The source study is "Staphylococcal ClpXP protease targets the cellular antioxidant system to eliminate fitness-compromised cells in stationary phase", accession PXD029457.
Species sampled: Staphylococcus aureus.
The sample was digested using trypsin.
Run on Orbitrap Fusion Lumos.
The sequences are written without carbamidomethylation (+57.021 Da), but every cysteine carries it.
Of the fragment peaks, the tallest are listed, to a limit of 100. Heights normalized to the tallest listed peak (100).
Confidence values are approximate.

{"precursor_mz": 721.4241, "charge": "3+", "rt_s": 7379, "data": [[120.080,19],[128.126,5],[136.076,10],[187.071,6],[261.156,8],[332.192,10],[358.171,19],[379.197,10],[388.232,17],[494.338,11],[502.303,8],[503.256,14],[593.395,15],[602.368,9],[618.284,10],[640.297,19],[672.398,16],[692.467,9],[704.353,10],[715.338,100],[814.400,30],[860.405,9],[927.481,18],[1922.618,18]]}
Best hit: VPVIAIVIGEGGSGGALGIGIANK
Match confidence: 90%
Close rivals: none
Modifications: none
Theoretical neutral mass: 2161.2471 Da
Precursor mass error: +1.6 ppm
Matched intensity: 17%
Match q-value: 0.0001
From protein: Acetyl-coenzyme A carboxylase carboxyl transferase subunit alpha (accA, Q99TG3)
Residues whose order the peaks leave open: V1-I6, I8-L17, G18-I19, G20-I21, N23-K24
Peak assignments: 672.398: y7+, 593.395: b6+, 332.192: y3+, 692.467: b7+, 502.303: y5+, 261.156: y2+